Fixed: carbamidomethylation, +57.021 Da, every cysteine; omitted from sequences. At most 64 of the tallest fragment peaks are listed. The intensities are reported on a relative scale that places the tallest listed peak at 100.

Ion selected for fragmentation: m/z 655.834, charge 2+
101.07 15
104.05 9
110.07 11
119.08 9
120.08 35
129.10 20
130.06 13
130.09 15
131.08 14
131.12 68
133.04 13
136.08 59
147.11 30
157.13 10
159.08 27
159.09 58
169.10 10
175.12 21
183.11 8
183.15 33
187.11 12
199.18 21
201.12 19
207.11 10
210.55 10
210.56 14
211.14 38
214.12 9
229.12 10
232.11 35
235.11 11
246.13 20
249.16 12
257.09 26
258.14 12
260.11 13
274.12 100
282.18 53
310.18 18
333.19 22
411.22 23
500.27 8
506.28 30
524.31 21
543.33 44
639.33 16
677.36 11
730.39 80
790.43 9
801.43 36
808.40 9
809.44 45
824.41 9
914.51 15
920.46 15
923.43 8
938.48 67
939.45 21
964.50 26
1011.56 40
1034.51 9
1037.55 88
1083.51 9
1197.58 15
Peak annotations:
y1 +K	147.11
y2 +Y	310.18
y3 +T	411.22
y4 +L	524.31
y5 +D	639.33
y7 +GL	809.44
y8 +E	938.48
y9 +V	1037.55
y10 +C	1197.58
b2 +LC	274.12
y1-H2O	129.10
y1-NH3	130.09
a2	246.13
immonium C(cam)	133.04
immonium Y	136.08
Interpretation: LCVEGLDLTYK (high, 90%)
PTMs: only the fixed ones | Intensity explained: 34% | Source protein: L-2-hydroxyglutarate dehydrogenase, mitochondrial (LOC116302724, A0A6P8INK2) | Measured neutral mass: 1309.653 Da | Residues whose order the peaks leave open: G5-L6

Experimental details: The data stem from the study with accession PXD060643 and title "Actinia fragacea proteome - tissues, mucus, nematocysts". The sample comes from Actinia fragacea. Sample conditions: material: nematocysts; extract: SDT buffer protein extract, trypsin digest. The digesting enzyme was trypsin. What were the spectra measured on? Q Exactive HF.